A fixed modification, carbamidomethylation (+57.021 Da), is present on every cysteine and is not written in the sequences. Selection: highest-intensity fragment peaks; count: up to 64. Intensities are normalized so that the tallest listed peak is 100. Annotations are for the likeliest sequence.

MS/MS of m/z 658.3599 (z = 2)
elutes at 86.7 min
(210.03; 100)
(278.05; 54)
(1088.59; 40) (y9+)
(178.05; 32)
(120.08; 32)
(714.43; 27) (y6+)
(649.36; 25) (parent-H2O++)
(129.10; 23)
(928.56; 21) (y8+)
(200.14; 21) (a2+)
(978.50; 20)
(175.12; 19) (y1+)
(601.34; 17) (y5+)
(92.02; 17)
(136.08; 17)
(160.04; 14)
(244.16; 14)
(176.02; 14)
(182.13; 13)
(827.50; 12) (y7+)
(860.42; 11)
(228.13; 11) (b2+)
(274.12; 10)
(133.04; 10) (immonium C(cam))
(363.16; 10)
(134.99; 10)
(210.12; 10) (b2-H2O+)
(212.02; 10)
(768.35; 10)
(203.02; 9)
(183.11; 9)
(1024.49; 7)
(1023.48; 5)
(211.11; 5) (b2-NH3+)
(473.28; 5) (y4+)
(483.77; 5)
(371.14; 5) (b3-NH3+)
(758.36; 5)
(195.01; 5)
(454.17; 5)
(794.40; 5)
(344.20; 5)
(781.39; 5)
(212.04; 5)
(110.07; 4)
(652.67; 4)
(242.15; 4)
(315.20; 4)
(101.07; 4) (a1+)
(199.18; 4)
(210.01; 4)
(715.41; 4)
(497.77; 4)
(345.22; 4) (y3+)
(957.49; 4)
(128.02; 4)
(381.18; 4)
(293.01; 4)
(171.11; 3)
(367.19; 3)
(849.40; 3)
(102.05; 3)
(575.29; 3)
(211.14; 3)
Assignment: QVCTLLQQGLR (very high, 99%)
Elemental formula: C55H98N18O17S | Calculated mass: 1314.7078 Da | Precursor error: -1.9 ppm | Explained intensity: 30% | Bonds covered: 8 of 10 | Protein: EAL domain-containing protein (PA0861, Q9I580) | Residues: 434-444 | Protein's organism: Pseudomonas aeruginosa | Observed mass: 1314.705 Da

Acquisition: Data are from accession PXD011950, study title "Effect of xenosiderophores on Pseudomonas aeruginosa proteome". The sample was prepared from Pseudomonas aeruginosa PAO1. Conditions of this sample: strain: PAO1; material: cell lysate; medium: iron-starvation medium. Digestion was done with trypsin. Instrument: Q Exactive.